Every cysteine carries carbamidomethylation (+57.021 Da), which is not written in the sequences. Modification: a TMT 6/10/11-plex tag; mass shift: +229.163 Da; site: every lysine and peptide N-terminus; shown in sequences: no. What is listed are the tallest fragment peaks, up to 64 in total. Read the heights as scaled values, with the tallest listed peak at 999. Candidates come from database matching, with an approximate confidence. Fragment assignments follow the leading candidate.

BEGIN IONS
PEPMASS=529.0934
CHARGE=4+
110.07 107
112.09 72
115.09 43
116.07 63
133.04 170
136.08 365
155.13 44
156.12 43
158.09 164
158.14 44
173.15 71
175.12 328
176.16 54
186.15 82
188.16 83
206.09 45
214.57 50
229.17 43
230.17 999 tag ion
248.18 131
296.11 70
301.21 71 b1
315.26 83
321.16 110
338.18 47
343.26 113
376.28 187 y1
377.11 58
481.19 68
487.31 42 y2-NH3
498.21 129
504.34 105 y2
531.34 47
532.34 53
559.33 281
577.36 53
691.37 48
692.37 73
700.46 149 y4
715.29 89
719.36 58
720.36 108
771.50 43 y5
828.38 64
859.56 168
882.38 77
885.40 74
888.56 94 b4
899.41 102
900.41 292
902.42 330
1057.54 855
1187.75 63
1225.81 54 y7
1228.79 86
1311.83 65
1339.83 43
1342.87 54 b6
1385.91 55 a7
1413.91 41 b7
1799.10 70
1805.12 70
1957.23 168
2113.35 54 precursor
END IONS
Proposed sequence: ATKEPKAPVQK - 90%
Modifications: only the fixed ones
Theoretical neutral mass: 2112.3442 Da
Precursor mass error: +0.1 ppm
Bond coverage: 6 of 10
Protein match: Zinc finger protein 652 (ZNF652, Q9Y2D9)
Position in protein: 226-236
Species: Homo sapiens

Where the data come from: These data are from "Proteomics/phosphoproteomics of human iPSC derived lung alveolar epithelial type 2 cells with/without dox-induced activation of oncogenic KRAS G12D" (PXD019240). Species: Homo sapiens. Sample details: strain: iPSC line with NKX2-1 GFP and SFTPC tdTomato reporters; material: iPSC-derived alveolar epithelial type 2 cells; genotype: doxycycline-inducible KRAS G12D in AAVS1; extract: whole proteome; tmt mix: doxycycline vs vehicle. The peptides result from digestion with trypsin. Instrument for these spectra: Q Exactive HF-X. The software merged each recognised isotope cluster into one peak at charge 1.